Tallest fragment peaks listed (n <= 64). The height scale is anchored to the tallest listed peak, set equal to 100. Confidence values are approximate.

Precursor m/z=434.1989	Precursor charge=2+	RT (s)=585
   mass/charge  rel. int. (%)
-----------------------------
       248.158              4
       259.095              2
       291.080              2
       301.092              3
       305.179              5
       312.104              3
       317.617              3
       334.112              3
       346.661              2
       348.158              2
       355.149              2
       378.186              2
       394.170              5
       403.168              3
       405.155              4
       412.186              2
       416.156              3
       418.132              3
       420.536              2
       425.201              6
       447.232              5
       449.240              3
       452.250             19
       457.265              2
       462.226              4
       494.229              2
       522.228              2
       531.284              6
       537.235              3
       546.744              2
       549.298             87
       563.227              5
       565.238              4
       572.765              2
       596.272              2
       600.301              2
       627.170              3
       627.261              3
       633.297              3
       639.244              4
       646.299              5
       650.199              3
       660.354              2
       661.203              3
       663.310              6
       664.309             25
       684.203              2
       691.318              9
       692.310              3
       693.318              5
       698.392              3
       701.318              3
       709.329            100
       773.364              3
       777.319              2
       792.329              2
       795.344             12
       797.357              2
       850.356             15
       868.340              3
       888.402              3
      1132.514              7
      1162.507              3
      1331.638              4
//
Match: GTC(cam)PFGTK
Assignment confidence: confident, 99%
Theoretical neutral mass: 866.3956 Da
Mass error: -14.3 ppm
Source protein: Peptide hydrolase (PDIGIT_LOCUS10627, A0A9W4UK89)
Location: 186-193
Precursor neutral mass: 866.383 Da
Residues the ladder does not order: G1-T2, T7-K8
Assignments: y2 = 248.158, y3 = 305.179, y4 = 452.250, y5 = 549.298, y6 = 709.329, b4 = 416.156, b5 = 563.227, y5-H2O = 531.284, y6-H2O = 691.318, b3-H2O = 301.092, C(cam)PF internal = 405.155

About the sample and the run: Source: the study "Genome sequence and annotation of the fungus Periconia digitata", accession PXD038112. Sample species: Periconia digitata. Sample conditions: strain: Y3 (CNCM I-4278); material: mycelium. The digestion used trypsin. MS instrument: timsTOF Pro.